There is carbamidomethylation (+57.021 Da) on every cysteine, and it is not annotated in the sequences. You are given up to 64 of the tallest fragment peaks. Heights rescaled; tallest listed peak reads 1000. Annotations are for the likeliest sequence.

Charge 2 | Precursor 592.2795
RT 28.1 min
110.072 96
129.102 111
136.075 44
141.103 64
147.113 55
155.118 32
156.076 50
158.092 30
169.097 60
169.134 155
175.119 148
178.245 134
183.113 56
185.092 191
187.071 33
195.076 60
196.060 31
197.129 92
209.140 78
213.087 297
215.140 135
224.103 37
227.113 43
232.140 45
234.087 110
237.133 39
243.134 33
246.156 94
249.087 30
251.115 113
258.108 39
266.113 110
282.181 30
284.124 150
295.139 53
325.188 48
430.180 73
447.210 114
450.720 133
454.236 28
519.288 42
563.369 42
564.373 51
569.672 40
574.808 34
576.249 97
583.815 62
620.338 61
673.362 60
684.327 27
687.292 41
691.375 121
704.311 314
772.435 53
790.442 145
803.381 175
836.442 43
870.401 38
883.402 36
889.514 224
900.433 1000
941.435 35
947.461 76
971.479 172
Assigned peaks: y1+ +H 156.08; y2+ +A 227.11; y6+ 684.33; y8+ +DA 870.40; y9+ +A 941.44; b2+ +EL 243.13; a2+ 215.14; immonium H 110.07
Proposed sequence: ELADATQEVAH
Probability correct: 0.45
Other candidates: none close

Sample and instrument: Sample origin: Moorella thermoacetica ATCC 39073. Conditions of this sample: strain: ATCC 39073. Protein cleavage by trypsin. Instrument: Orbitrap Fusion Lumos (fragmentation by HCD).